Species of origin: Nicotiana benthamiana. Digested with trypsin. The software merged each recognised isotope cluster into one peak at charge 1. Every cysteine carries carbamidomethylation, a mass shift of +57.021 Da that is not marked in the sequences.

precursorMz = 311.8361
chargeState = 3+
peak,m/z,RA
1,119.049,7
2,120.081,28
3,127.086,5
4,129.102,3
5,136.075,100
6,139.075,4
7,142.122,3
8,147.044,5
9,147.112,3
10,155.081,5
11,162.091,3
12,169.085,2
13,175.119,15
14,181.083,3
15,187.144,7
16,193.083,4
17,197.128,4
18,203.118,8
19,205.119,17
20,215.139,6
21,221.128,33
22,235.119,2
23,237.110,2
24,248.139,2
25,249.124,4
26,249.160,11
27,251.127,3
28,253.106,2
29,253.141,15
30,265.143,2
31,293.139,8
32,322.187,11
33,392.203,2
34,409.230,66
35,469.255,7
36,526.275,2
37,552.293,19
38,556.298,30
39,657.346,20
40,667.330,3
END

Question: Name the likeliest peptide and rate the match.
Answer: YLTFPHR
Certainty: very likely, 95%

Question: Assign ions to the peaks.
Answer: F immonium (120.081), Y immonium (136.075), y1 (175.119), internal LT-CO (187.144), internal LT-H2O (197.128), y3++ (205.119), internal LT (215.139), internal TF-CO (221.128), internal PH (235.119), internal TF (249.124), a2 (249.160), y3-NH3 (392.203), y3 (409.230), y4 (556.298), y5 (657.346)